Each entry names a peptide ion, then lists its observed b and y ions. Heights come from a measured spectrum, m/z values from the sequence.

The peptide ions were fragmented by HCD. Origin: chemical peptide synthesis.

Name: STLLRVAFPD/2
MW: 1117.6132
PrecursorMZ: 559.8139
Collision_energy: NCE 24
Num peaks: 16
134.045 4 y1+
189.087 4 b2+
231.098 100 y2+
302.171 2 b3+
371.235 2 b7++
378.166 21 y3+
444.769 3 b8++
465.774 2 y8++
493.295 5 b9++
571.356 2 b5+
670.425 3 b6+
704.373 4 y6+
741.462 21 b7+
817.457 7 y7+
888.530 77 b8+
930.541 7 y8+

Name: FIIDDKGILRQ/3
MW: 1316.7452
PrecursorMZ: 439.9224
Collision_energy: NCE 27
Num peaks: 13
147.076 2 y1+
261.160 11 b2+
303.178 2 y2+
357.735 7 y6++
415.248 26 y7++
416.262 9 y3+
472.762 25 y8++
529.304 100 y9++
585.846 20 y10++
586.367 33 y5+
714.462 3 y6+
829.489 4 y7+
944.516 4 y8+

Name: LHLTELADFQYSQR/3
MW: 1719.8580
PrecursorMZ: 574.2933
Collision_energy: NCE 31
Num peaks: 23
175.119 11 y1+
251.150 19 b2+
277.140 3 y4++
303.178 6 y2+
341.169 2 y5++
354.208 2 b6++
364.234 16 b3+
389.727 3 b7++
390.210 41 y3+
414.704 3 y6++
447.240 3 b8++
465.282 6 b4+
553.273 100 y4+
594.325 31 b5+
681.331 46 y5+
707.409 34 b6+
778.446 15 b7+
828.400 15 y6+
893.473 51 b8+
943.427 17 y7+
1014.464 4 y8+
1040.541 6 b9+
1168.600 3 b10+

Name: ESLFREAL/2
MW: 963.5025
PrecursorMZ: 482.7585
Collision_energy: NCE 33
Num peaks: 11
132.102 52 y1+
203.139 11 y2+
217.082 9 b2+
374.721 3 y6++
488.283 45 y4+
633.336 4 b5+
635.351 100 y5+
748.435 45 y6+
762.378 5 b6+
833.415 7 b7+
835.467 18 y7+

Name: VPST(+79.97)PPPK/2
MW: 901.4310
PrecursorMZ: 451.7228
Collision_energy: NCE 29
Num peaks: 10
147.113 4 y1+
197.128 3 b2+
244.166 6 y2+
341.218 6 y3+
402.189 100 y7++
438.271 50 y4+
465.174 1 b4+
619.285 1 y5+
706.317 20 y6+
803.370 30 y7+

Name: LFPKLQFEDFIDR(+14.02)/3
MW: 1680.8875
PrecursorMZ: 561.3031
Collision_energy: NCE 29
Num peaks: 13
189.135 6 y1+
261.160 11 b2+
304.162 3 y2+
417.246 5 y3+
564.314 7 y4+
662.848 10 y10++
679.341 11 y5+
711.375 100 y11++
784.909 6 y12++
808.384 6 y6+
955.452 9 y7+
1083.510 7 y8+
1196.595 13 y9+

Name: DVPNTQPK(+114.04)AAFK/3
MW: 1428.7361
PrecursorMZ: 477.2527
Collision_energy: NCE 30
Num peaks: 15
147.113 17 y1+
183.113 1 y3++
215.103 33 b2+
294.181 17 y2+
365.218 11 y3+
388.227 22 y6++
436.255 23 y4+
502.780 4 y8++
559.801 4 y9++
608.328 98 y10++
678.393 6 y5+
775.446 100 y6+
903.505 6 y7+
1004.552 26 y8+
1118.595 10 y9+